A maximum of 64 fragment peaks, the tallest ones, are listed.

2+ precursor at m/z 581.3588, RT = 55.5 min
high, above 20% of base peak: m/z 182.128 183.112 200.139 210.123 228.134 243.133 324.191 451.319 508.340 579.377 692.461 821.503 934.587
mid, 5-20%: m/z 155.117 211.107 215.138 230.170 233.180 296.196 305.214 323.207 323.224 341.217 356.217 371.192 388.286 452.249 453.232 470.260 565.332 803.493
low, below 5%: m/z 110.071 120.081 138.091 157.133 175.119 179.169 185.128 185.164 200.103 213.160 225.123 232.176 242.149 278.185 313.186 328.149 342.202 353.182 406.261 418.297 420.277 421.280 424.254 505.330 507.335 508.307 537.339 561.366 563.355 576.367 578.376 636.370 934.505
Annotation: 451.319 is y1 +K(+304.21), 508.340 is y2 +G, 579.377 is y3 +A, 692.461 is y4 +L, 821.503 is y5 +E, 934.587 is y6 +I, 228.134 is b2 +QV, 341.217 is b3 +I, 470.260 is b4 +E, 561.366 is y3-H2O, 803.493 is y5-H2O, 210.123 is b2-H2O, 211.107 is b2-NH3, 323.207 is b3-H2O, 324.191 is b3-NH3, 452.249 is b4-H2O, 453.232 is b4-NH3, 565.332 is b5-H2O, 636.370 is b6-H2O, 200.139 is a2, 157.133 is internal-LA-CO, 185.128 is internal-LA, 185.164 is internal-VI-CO, 213.160 is internal-VI, 215.138 is internal-IE-CO, 225.123 is internal-IE-H2O, 242.149 is internal-LAG, 243.133 is internal-IE, 342.202 is internal-VIE, 356.217 is internal-IEL, 371.192 is internal-ELAG, 305.214 is tag ion
Ranking:
#1 QVIELAGK(+304.21): confident, 99%
Modifications: a TMTpro tag on K8
Formula: C46[13C]7H93N11[15N]2O15
Theoretical neutral mass: 1160.7090 Da
Mass error: -5.1 ppm
Source protein: Periostin (POSTN, Q15063)
Taxon: Homo sapiens
Observed mass: 1160.703 Da

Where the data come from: The sample analysed here came from Homo sapiens. Protease used: trypsin. The instrument was Orbitrap Exploris 480, and the fragmentation method was HCD.